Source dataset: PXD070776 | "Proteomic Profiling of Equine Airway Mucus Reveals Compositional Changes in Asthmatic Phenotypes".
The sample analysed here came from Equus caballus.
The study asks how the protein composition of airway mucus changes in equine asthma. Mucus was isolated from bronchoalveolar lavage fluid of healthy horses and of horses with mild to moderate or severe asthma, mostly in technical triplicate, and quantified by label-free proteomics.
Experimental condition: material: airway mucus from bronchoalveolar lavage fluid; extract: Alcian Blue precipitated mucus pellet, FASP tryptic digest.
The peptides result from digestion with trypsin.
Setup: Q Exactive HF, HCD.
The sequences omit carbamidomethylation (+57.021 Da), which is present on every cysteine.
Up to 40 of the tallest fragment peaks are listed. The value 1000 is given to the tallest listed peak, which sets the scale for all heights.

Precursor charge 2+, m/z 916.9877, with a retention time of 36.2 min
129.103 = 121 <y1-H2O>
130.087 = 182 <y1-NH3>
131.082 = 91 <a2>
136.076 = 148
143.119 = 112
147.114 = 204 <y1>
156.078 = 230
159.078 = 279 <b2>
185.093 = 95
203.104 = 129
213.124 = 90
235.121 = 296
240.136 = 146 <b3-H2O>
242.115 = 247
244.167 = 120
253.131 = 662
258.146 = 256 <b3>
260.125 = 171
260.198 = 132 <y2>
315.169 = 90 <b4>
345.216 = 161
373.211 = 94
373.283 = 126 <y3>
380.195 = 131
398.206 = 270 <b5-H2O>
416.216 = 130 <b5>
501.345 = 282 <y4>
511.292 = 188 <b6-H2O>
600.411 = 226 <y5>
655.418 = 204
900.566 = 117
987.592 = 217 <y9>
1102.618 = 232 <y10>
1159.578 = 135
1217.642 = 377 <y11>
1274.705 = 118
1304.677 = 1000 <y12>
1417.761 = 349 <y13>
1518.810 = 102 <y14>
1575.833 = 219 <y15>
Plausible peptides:
- SAVGTLSDDSSNVVQLIK | high
Modified residues: none
Calculated mass: 1831.9527 Da
Explained intensity: 62%
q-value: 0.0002
Protein match: Integrin beta (ITGB2, A0A5F5PT22)
Position in protein: 441-458
Protein's organism: Equus caballus